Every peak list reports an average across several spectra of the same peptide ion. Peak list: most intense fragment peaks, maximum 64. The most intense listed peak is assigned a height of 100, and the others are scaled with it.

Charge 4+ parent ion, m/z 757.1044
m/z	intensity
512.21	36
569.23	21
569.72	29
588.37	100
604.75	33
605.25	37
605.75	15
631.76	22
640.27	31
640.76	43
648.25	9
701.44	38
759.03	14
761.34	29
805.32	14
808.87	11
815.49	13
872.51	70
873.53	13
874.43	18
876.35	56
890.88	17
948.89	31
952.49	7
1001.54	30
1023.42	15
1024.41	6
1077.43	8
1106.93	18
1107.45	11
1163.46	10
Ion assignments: 588.37 [y6] | 701.44 [y7 +L] | 815.49 [y8 +N] | 872.51 [y9 +G] | 1001.54 [y10 +E] | 805.32 [b8] | 876.35 [b9 +A] | 1023.42 [b10 +F] | 512.21 [b10^2] | 569.23 [b11^2 +N] | 604.75 [b12^2 +A] | 640.27 [b13^2 +A] | 890.88 [b17^2] | 1077.43 [b20^2 +DEE] | 808.87 [y15-NH3^2] | 631.76 [b13-NH3^2] | 569.72 [b11^2 M+1] | 605.25 [b12^2 M+1] | 605.75 [b12^2 M+2] | 640.76 [b13^2 M+1] | 1024.41 [b10 M+1]
Best hit: THHGADDAAFNAALQMEDEEGNLGVALTK
Confidence: 0.90
Chemical formula: C127H197N37O47S | Order not shown by the fragments: T1-A8, L14-E17, D18-E19, G24-K29

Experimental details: Taxon: Zea mays. The fragmentation method was CID.